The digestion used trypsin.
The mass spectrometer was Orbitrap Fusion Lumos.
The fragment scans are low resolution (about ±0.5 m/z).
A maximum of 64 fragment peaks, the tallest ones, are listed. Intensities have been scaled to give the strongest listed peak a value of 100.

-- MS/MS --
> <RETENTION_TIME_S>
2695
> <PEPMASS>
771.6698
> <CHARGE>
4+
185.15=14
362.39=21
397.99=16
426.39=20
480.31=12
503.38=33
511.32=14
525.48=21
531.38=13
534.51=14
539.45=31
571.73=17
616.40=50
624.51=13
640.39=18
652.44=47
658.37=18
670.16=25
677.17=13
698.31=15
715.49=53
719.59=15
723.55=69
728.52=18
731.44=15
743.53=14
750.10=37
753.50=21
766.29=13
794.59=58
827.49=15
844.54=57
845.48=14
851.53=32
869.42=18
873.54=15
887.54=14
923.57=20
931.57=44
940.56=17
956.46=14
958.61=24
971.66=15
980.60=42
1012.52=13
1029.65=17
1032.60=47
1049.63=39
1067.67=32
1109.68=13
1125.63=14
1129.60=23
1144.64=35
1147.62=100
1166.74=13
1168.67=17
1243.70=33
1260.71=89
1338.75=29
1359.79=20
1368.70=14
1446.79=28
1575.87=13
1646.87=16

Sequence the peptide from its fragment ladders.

Taking the precursor at m/z 771.6698 with its charge of 4+, we get a neutral mass of 3082.650 Da.

Beginning at water plus a proton (19.018), read the y ions from the C-terminus:
y(n) 503.38: +484.36 = an unresolved gap
y(n) 616.40: +113.02 = L/I
y(n) 715.49: +99.09 = V
y(n) 844.54: +129.05 = E
y(n) 931.57: +87.03 = S
y(n) 1032.60: +101.03 = T
y(n) 1147.62: +115.02 = D
y(n) 1260.71: +113.09 = L/I
y(n) 1359.79: +99.08 = V
y(n) 1446.79: +87.00 = S
y(n) 1575.87: +129.08 = E
y(n) 1646.87: +71.00 = A
Last y ion to whole peptide (MH+): 1436.79 = an unresolved gap

b ions, from the N-terminus, starting at a proton (1.007):
b(n) 539.45: +538.44 = an unresolved gap
b(n) 652.44: +112.99 = L/I
b(n) 723.55: +71.11 = A
b(n) 794.59: +71.04 = A
b(n) 851.53: +56.94 = G
b(n) 980.60: +129.07 = E
b(n) 1067.67: +87.07 = S
b(n) 1166.74: +99.07 = V
b(n) 1338.75: +172.01 = a gap that fits A + T, or D + G (order open)

Given the precursor mass, the b ion at 1338.75 and the y ion at 1646.87 break bonds that are 99.04 apart: V

These singly charged ions give only part of the sequence: [538.44 Da]LAAGESV[172.01 Da]VAESVLDTSEVL[484.36 Da]. Any L could be I.

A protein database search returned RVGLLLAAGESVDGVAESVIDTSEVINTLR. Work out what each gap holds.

538.44: RVGLL, 538.359 by calculation
172.01: DG, 172.048 by calculation
484.36: NTLR, 484.276 by calculation
Total: 3082.651 Da calculated, 3082.650 Da from the precursor.

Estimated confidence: 99%
Fragment assignments: 503.38 y4 | 616.40 y5 | 715.49 y6 | 844.54 y7 | 931.57 y8 | 1032.60 y9 | 1147.62 y10 | 1260.71 y11 | 1359.79 y12 | 1446.79 y13 | 1575.87 y14 | 1646.87 y15 | 873.54 y16^2 | 539.45 b5 | 652.44 b6 | 723.55 b7 | 362.39 b7^2 | 794.59 b8 | 397.99 b8^2 | 851.53 b9 | 980.60 b10 | 1067.67 b11 | 534.51 b11^2 | 1166.74 b12 | 1338.75 b14 | 670.16 b14^2 | 719.59 b15^2 | 827.49 y7-NH3 | 1129.60 y10-H2O | 1243.70 y11-NH3 | 1049.63 b11-H2O | 624.51 a6 | 426.39 b4 or b9^2 | 845.48 y7 M+1